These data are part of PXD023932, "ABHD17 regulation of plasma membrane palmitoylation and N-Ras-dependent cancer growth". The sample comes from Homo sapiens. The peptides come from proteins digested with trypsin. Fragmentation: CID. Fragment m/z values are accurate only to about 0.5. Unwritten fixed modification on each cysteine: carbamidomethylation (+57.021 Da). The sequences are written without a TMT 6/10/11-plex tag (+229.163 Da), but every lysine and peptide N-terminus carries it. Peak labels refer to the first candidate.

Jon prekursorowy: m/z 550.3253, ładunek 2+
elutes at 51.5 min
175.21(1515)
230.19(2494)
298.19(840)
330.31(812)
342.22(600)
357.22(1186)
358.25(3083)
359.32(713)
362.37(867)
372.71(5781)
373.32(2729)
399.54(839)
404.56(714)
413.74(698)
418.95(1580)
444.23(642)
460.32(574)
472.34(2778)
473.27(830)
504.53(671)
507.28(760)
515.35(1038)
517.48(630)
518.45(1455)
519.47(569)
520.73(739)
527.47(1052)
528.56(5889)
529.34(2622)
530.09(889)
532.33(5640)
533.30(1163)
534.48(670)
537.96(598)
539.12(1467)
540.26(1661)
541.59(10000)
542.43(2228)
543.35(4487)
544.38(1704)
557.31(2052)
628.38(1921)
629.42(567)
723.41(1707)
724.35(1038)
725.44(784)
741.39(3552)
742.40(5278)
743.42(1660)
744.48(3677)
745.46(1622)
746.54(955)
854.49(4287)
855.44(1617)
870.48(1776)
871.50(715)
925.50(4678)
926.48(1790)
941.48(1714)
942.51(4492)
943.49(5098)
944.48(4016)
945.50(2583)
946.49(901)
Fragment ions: y1 175.21; y4 460.32; y5 557.31; y6 628.38; y7 742.40; b1 358.25; b2 472.34; b3 543.35; b5 741.39; b6 854.49; b7 925.50; y3-17 342.22; b5-18 723.41; a1 330.31; a2 444.23; a3 515.35; prec-18^2 541.59; b2 iso1 473.27; b3 iso1 544.38; y6 iso1 629.42; y7 iso1 743.42; b6 iso1 855.44; b7 iso1 926.48
Putative IDs:
  QNAPTLAR, probability 99%
Mods: only the fixed ones
Elemental formula: C44[13C]4H83N14[15N]O14
Monoisotopic mass: 1098.6348 Da
Bonds covered: 7 of 7
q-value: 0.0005
Taxon: Homo sapiens
Order not fixed by the main ion series: none